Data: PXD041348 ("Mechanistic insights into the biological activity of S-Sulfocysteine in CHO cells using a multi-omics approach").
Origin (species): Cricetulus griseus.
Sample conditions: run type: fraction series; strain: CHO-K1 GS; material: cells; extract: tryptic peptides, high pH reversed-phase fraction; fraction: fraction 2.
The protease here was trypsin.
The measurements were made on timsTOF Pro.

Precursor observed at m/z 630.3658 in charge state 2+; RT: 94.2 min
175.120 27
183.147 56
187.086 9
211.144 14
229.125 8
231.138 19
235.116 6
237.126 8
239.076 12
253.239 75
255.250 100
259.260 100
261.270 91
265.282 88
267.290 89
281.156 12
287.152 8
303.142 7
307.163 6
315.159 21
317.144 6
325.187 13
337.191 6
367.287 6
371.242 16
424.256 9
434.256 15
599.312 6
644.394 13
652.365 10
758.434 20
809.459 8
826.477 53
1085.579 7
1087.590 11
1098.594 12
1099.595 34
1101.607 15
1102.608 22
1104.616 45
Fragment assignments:
y1: 175.120
y7: 826.477
b1: 434.256
b3: 644.394
b4: 758.434
y5-NH3: 599.312
y7-NH3: 809.459
Proposed sequence: [+304.2071]-EPLNVLDR, fairly confident, 90%
Mods: a TMTpro tag on the N-terminus
Formula: C49[13C]7H95N13[15N]2O17
Error: -2.8 ppm
Backbone bonds with an ion: 4 of 7
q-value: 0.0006
From protein: Small ribosomal subunit protein mS27 (Mrps27, G3HIT8)
Residues: 278-285